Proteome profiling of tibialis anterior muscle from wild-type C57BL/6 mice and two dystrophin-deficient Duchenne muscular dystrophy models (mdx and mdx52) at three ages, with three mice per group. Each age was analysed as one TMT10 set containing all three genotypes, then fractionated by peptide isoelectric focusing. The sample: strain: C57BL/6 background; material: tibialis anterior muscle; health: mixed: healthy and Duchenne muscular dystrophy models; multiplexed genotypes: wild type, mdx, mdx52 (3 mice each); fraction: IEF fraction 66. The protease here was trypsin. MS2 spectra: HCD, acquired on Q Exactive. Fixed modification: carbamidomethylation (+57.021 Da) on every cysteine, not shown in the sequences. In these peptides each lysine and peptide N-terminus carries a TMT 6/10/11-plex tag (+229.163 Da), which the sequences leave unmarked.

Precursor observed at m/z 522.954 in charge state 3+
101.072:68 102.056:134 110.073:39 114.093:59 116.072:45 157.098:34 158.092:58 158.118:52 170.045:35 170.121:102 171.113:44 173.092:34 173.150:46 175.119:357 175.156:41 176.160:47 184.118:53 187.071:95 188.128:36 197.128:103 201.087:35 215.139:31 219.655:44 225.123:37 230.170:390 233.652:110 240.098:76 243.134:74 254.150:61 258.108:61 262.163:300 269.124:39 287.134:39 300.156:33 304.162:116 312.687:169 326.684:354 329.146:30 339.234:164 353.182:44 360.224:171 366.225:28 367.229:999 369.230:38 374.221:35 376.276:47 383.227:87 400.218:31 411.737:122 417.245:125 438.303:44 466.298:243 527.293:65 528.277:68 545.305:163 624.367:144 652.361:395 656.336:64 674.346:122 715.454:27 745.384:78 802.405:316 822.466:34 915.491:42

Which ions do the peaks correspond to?
175.119 y1 +R | 304.162 y2 +E | 417.245 y3 +L | 545.305 y4 +Q | 674.346 y5 +E | 745.384 y6 +A | 802.405 y7 +G | 915.491 y8 +L | 367.229 b1 +H | 184.118 b1^2 | 466.298 b2 +V | 233.652 b2^2 | 262.163 b3^2 +G | 652.361 b4 +E | 326.684 b4^2 | 383.227 b5^2 +L | 822.466 b6 +G | 411.737 b6^2 | 158.092 y1-17 | 287.134 y2-17 | 400.218 y3-17 | 527.293 y4-18 | 528.277 y4-17 | 656.336 y5-18 | 374.221 b5-18^2 | 339.234 a1 | 438.303 a2 | 624.367 a4 | 157.098 int. VG | 171.113 int. LG | 173.092 int. AE-28 | 187.071 int. GE | 201.087 int. AE | 215.139 int. EL-28 | 225.123 int. EL-18 | 240.098 int. EQ-18 | 243.134 int. EL | 258.108 int. EQ | 300.156 int. GEL | 329.146 int. AEQ | 101.072 Imm-Q | 102.056 Imm-E | 110.073 Imm-H | 230.170 whole tag

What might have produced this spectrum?
HVGELGAEQLER 99%

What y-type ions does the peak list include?
y1, y2, y3, y4, y5, y6, y7 and y8.

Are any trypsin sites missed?
No site was missed.

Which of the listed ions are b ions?
b1, b2, b3, b4, b5 and b6.